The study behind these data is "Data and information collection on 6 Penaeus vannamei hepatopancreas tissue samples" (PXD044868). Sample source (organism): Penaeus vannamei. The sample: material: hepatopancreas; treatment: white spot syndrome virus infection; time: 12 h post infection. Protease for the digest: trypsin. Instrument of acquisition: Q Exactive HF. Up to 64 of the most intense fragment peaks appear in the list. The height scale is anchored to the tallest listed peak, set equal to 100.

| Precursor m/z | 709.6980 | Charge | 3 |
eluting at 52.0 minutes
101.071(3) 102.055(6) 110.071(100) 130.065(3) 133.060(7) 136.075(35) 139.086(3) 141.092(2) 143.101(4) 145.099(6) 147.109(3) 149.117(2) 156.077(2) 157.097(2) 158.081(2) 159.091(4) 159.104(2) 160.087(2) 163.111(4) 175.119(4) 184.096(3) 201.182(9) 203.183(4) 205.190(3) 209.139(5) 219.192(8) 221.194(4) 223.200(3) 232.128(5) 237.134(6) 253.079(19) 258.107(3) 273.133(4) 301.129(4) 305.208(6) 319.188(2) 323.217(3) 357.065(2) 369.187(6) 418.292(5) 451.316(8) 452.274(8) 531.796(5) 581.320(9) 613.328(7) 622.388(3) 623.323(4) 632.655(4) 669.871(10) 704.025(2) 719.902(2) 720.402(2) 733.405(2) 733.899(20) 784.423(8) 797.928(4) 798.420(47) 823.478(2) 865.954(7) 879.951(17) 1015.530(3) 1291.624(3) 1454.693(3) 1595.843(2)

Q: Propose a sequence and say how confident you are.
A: [iTRAQ8plex]-FEPIRDYLQEYHVN
Reliability: 99%

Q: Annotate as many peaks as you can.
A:
immonium Q	101.07
immonium E	102.06
immonium H	110.07
y1	133.06
immonium Y	136.08
int. HV-CO	209.14
y2	232.13
int. HV	237.13
int. QE	258.11
int. YH-CO	273.13
int. YH	301.13
y3	369.19
b6^2	531.80
b2	581.32
b7^2	613.33
b8^2	669.87
parent-NH3^3	704.03
b9^2	733.90
b10^2	798.42
b11^2	879.95
b10	1595.84

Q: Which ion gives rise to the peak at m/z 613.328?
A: At m/z 613.328: b7^2, corresponding to the first 7 residues (FEPIRDY), charge 2+.

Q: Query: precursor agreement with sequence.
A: Error in ppm: -0.8 (calculated m/z 709.6986).